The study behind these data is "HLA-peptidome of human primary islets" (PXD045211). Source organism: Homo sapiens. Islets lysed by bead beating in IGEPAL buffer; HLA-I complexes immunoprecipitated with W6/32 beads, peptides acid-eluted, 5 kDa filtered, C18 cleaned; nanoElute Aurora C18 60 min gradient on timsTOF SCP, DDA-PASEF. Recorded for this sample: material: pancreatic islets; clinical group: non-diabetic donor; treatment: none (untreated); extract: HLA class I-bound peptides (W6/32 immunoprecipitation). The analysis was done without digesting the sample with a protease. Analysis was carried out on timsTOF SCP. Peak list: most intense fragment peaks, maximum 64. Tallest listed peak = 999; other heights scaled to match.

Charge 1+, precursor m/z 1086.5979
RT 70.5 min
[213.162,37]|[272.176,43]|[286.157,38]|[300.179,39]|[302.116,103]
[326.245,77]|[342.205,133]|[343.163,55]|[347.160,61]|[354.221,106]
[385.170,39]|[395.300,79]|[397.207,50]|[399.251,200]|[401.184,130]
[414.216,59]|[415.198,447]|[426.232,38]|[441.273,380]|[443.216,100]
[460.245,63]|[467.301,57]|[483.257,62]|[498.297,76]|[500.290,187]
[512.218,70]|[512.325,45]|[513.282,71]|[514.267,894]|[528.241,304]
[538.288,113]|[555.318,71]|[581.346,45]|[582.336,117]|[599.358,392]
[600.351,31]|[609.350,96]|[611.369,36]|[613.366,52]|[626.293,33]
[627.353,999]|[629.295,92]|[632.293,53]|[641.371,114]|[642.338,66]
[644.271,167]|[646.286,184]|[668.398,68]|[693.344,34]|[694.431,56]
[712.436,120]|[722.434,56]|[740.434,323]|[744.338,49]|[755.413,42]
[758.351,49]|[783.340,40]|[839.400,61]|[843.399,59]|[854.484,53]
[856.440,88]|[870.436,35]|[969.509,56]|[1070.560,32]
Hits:
  VLIDWINDV | toss-up, 50%
  VLLDWINDV | toss-up, 50%
Mass alone cannot separate the I and L versions.
Observed mass: 1085.591 Da
Ion assignments under the best match: {"y3": 347.16, "y4": 460.25, "b2": 213.16, "b3": 326.25, "b4": 441.27, "b5": 627.35, "b6": 740.43, "b7": 854.48, "b8": 969.51, "y4-NH3": 443.22, "y5-NH3": 629.30, "y6-NH3": 744.34, "y7-H2O": 856.44, "b5-H2O": 609.35, "b6-H2O": 722.43, "a5": 599.36, "a6": 712.44, "LID internal": 342.21, "IND internal": 343.16, "WIN internal": 414.22, "IDW internal": 415.20, "a5 isotope": 600.35}